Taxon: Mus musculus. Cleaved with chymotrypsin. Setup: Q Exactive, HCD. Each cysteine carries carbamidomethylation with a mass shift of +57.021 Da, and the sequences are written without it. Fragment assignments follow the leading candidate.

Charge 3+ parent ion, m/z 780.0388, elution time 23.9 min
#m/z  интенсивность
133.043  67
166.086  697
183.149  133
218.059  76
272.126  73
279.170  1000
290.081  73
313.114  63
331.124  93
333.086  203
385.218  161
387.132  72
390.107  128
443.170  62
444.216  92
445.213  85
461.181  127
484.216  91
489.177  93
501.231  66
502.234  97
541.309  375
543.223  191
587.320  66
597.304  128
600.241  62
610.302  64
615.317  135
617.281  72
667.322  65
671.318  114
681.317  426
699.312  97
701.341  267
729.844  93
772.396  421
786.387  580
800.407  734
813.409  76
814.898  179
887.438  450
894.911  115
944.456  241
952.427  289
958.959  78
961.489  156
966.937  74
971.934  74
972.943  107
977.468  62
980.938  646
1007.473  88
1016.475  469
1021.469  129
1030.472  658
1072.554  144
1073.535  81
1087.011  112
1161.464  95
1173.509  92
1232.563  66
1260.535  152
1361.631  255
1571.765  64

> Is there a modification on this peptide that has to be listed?
No, none.

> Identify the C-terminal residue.
Phenylalanine (F)

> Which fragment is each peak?
166.086,y1
279.170,y2
977.468,y9
385.218,b3
541.309,b5
701.341,b6
800.407,b7
887.438,b8
944.456,b9
1072.554,b10
1361.631,b12
681.317,b12 2+
729.844,b13 2+
1571.765,b14
786.387,b14 2+
814.898,b15 2+
894.911,b16 2+
952.427,b17 2+
980.938,b18 2+
1030.472,b19 2+
1087.011,b20 2+
971.934,b18-H2O 2+
1021.469,b19-H2O 2+
218.059,GC internal
272.126,DGV internal
290.081,CE internal
333.086,GCD internal
387.132,CEP internal
390.107,GCDG internal
543.223,PIGCD internal
600.241,PIGCDG internal
133.043,imm(C(cam))

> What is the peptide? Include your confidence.
DLRGVCVSGKCEPIGCDGVLF
Match confidence: 99%

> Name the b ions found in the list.
b3, b5, b6, b7, b8, b9, b10, b12, b13, b14, b15, b16, b17, b18, b19 and b20.